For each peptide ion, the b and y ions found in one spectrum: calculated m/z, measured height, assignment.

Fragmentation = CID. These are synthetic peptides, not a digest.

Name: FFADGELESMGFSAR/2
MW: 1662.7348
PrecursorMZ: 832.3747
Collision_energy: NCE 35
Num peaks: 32
246.156 2 y2+
295.144 15 b2+
333.188 24 y3+
366.181 7 b3+
378.179 7 y7++
480.257 20 y4+
481.208 23 b4+
499.242 1 y9++
537.278 83 y5+
538.230 16 b5+
563.763 3 y10++
592.274 3 y11++
667.272 29 b6+
668.318 41 y6+
685.306 31 y13++
755.350 100 y7+
758.840 9 y14++
780.356 29 b7+
884.393 87 y8+
909.399 35 b8+
996.431 15 b9+
997.477 91 y9+
1126.520 13 y10+
1127.471 26 b10+
1183.541 52 y11+
1184.493 24 b11+
1298.568 35 y12+
1331.561 19 b12+
1369.605 37 y13+
1418.593 5 b13+
1489.630 4 b14+
1516.674 5 y14+

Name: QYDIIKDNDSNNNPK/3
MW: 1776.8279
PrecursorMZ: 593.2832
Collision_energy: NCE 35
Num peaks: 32
244.166 9 y2+
292.129 6 b2+
293.651 1 y5++
337.167 6 y6++
358.208 4 y3+
381.213 1 b6++
394.680 4 y7++
407.156 1 b3+
451.702 2 y8++
472.251 11 y4+
495.748 6 b8++
509.215 5 y9++
520.240 5 b4+
553.262 5 b9++
573.263 83 y10++
586.294 35 y5+
596.778 1 b10++
629.805 100 y11++
633.324 2 b5+
653.799 1 b11++
673.326 47 y6+
686.347 19 y12++
743.860 94 y13++
761.419 2 b6+
788.353 12 y7+
825.392 8 y14++
876.446 1 b7+
902.396 11 y8+
990.489 1 b8+
1017.423 8 y9+
1105.516 1 b9+
1145.518 1 y10+

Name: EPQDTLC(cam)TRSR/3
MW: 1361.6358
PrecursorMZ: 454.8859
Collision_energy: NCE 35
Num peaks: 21
131.579 1 y2++
175.119 2 y1+
209.630 2 y3++
227.103 1 b2+
260.154 5 y4++
262.151 2 y2+
340.169 39 y5++
355.161 1 b3+
396.711 47 y6++
418.252 1 y3+
447.235 28 y7++
470.188 1 b4+
504.748 100 y8++
551.253 2 b9++
568.777 14 y9++
594.769 1 b10++
617.304 1 y10++
679.330 1 y5+
684.320 1 b6+
844.351 1 b7+
1101.499 1 b9+

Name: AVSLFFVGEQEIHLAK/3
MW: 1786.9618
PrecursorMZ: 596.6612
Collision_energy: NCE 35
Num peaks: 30
171.113 1 b2+
218.150 1 y2+
258.145 1 b3+
291.192 1 y5++
331.234 1 y3+
355.713 1 y6++
371.229 1 b4+
468.293 1 y4+
484.264 1 y8++
512.775 1 y9++
518.297 2 b5+
562.309 1 y10++
581.377 1 y5+
635.843 5 y11++
665.366 1 b6+
709.377 14 y12++
710.420 3 y6+
729.375 1 b13++
764.434 1 b7+
765.919 2 y13++
785.917 1 b14++
809.435 100 y14++
821.435 1 b15++
821.456 1 b8+
838.478 1 y7+
858.970 1 y15++
950.498 1 b9+
1024.542 1 y9+
1078.557 1 b10+
1270.679 1 y11+

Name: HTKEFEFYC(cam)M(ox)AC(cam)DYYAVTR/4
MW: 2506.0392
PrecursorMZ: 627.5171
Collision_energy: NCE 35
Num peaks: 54
215.111 3 b5+++
223.640 1 y4++
239.114 1 b2+
258.126 1 b6+++
276.167 9 y2+
305.171 5 y5++
307.148 1 b7+++
322.164 1 b5++
361.503 1 b8+++
367.209 4 b3+
375.235 15 y3+
414.846 3 b9+++
444.217 3 y7++
446.272 44 y4+
460.219 3 b7++
463.858 5 b10+++
487.537 18 b11+++
496.251 5 b4+
524.232 14 y8++
540.881 10 b12+++
541.751 12 b8++
559.750 3 y9++
579.223 22 b13+++
609.336 100 y5+
633.578 5 b14+++
643.320 2 b5+
687.932 24 b15+++
695.284 15 b10++
711.611 20 b16+++
713.283 4 y11++
730.802 31 b11++
744.634 17 b17+++
772.362 11 b6+
772.399 11 y6+
778.316 10 b18+++
790.667 5 y18+++
794.815 2 y12++
810.818 24 b12++
868.331 64 b13++
868.349 64 y13++
887.426 16 y7+
919.431 2 b7+
949.863 50 b14++
1006.405 1 y15++
1031.394 5 b15++
1047.456 5 y8+
1066.913 9 b16++
1070.926 1 y16++
1082.494 1 b8+
1118.494 1 y9+
1134.974 1 y17++
1166.971 1 b18++
1185.497 1 y18++
1265.529 1 y10+

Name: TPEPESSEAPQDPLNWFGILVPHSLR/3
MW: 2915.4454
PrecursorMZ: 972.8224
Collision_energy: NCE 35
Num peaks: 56
288.203 1 y2+
305.177 1 y5++
328.150 3 b3+
354.711 1 y6++
375.235 2 y3+
411.253 1 y7++
425.203 1 b4+
467.795 1 y8++
496.306 2 y9++
512.294 4 y4+
554.246 2 b5+
569.840 2 y10++
609.347 100 y5+
641.278 4 b6+
662.880 2 y11++
708.415 31 y6+
719.901 4 y12++
728.310 2 b7+
776.443 1 y13++
821.499 36 y7+
824.970 30 y14++
857.352 11 b8+
882.483 7 y15++
928.389 40 b9+
934.583 8 y8+
946.513 3 y16++
991.605 46 y9+
995.039 34 y17++
1025.442 2 b10+
1030.557 17 y18++
1095.079 6 y19++
1138.595 27 y20++
1138.673 27 y10+
1153.501 10 b11+
1182.111 4 y21++
1246.632 3 y22++
1268.528 36 b12+
1271.616 3 b23++
1295.158 29 y23++
1315.132 1 b24++
1324.752 8 y11+
1359.680 4 y24++
1365.580 1 b13+
1371.674 4 b25++
1408.206 1 y25++
1438.795 3 y12+
1478.665 6 b14+
1551.879 1 y13+
1592.708 7 b15+
1648.932 3 y14+
1763.959 1 y15+
1778.787 2 b16+
1892.018 1 y16+
1925.855 1 b17+
1982.877 1 b18+
1989.070 1 y17+

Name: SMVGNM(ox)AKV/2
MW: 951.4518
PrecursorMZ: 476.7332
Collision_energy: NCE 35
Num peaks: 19
219.080 46 b2+
246.181 6 y2+
289.652 1 y5++
317.218 5 y3+
318.148 20 b3+
318.163 20 y6++
367.697 43 y7++
375.170 3 b4+
418.194 37 b8++
433.217 4 y8++
464.254 2 y4+
489.213 2 b5+
578.297 6 y5+
635.318 66 y6+
636.248 21 b6+
707.285 16 b7+
734.387 100 y7+
835.380 14 b8+
865.427 1 y8+

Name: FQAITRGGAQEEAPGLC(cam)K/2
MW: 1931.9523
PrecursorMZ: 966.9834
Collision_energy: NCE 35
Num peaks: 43
276.134 1 b2+
307.143 7 y2+
347.171 4 b3+
420.228 3 y3+
460.255 1 b4+
477.249 4 y4+
516.245 1 y9++
561.303 1 b5+
574.302 56 y5+
580.274 1 y11++
580.296 1 b11++
645.339 23 y6+
680.336 1 b13++
717.404 5 b6+
728.863 1 b14++
737.359 4 y14++
757.373 3 b15++
774.381 8 y7+
774.426 8 b7+
793.901 4 y15++
813.915 3 b16++
829.420 9 y16++
831.447 3 b8+
893.931 5 b17++
902.484 10 b9+
903.424 12 y8+
1030.543 10 b10+
1031.483 5 y9+
1102.520 3 y10+
1159.541 16 y11+
1159.585 16 b11+
1216.563 8 y12+
1288.628 48 b12+
1359.665 100 b13+
1372.664 2 y13+
1456.718 4 b14+
1473.711 4 y14+
1513.739 4 b15+
1586.796 1 y15+
1626.823 15 b16+
1657.833 2 y16+
1785.891 1 y17+
1786.854 1 b17+

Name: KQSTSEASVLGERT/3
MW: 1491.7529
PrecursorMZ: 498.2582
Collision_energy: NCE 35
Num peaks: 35
203.108 1 y3++
223.124 1 b4++
257.161 1 b2+
266.640 1 b5++
276.167 2 y2+
288.161 7 y5++
331.161 1 b6++
337.695 2 y6++
344.193 1 b3+
366.680 1 b7++
381.211 1 y7++
405.209 10 y3+
410.196 3 b8++
416.730 1 y8++
445.241 9 b4+
459.730 22 b9++
462.231 100 y4+
481.251 1 y9++
516.272 77 b10++
532.273 1 b5+
544.783 10 b11++
575.291 38 y11++
575.315 38 y5+
609.304 5 b12++
661.315 1 b6+
674.383 3 y6+
682.836 4 y13++
687.355 61 b13++
732.352 2 b7+
761.415 1 y7+
819.384 3 b8+
832.452 1 y8+
918.453 13 b9+
961.495 1 y9+
1031.537 1 b10+

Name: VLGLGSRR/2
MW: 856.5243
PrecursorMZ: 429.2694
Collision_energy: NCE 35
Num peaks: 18
175.119 70 y1+
213.160 58 b2+
238.140 5 y4++
270.181 54 b3+
294.682 22 y5++
323.193 69 y6++
331.220 4 y2+
342.214 3 b7++
379.735 100 y7++
383.265 7 b4+
418.252 14 y3+
440.287 6 b5+
475.274 52 y4+
527.319 2 b6+
588.358 9 y5+
645.379 90 y6+
683.420 72 b7+
758.463 5 y7+

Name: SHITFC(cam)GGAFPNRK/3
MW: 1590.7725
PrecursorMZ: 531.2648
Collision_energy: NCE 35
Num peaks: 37
152.111 1 y2++
209.132 1 y3++
220.119 1 b4++
225.098 23 b2+
257.658 2 y4++
293.653 1 b5++
303.214 1 y2+
331.193 6 y5++
338.182 10 b3+
395.222 6 y7++
402.179 2 b7++
417.257 5 y3+
423.733 4 y8++
430.690 5 b8++
439.230 37 b4+
466.208 6 b9++
503.748 12 y9++
514.310 49 y4+
539.742 1 b10++
577.282 9 y10++
586.298 4 b5+
588.269 1 b11++
627.806 53 y11++
661.378 8 y5+
684.348 100 y12++
723.341 3 b13++
732.415 8 y6+
746.329 10 b6+
789.437 4 y7+
803.350 2 b7+
846.458 3 y8+
860.372 6 b8+
931.409 11 b9+
1006.489 1 y9+
1078.477 1 b10+
1153.557 1 y10+
1289.573 1 b12+

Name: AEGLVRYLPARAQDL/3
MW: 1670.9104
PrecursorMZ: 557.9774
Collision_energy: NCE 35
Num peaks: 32
201.087 4 b2+
247.129 2 y2+
258.108 1 b3+
313.685 1 b6++
337.185 1 y6++
371.193 2 b4+
375.187 1 y3+
385.711 31 y7++
395.216 4 b7++
446.225 1 y4+
451.758 59 b8++
470.261 1 b5+
500.285 2 b9++
523.785 1 y9++
601.836 4 y10++
602.326 4 y5+
613.854 2 b11++
626.362 4 b6+
649.372 2 b12++
651.370 12 y11++
673.363 2 y6+
707.912 2 y12++
713.402 14 b13++
736.423 56 y13++
770.416 100 y7+
789.425 6 b7+
800.944 1 y14++
883.500 1 y8+
902.509 11 b8+
999.562 1 b9+
1046.563 1 y9+
1070.599 1 b10+

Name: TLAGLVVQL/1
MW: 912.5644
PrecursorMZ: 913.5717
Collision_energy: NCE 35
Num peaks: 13
260.160 1 y2+
286.176 1 b3+
343.198 1 b4+
359.229 5 y3+
456.282 15 b5+
458.297 8 y4+
555.350 85 b6+
571.381 2 y5+
628.403 10 y6+
654.419 100 b7+
699.440 24 y7+
782.477 93 b8+
812.524 1 y8+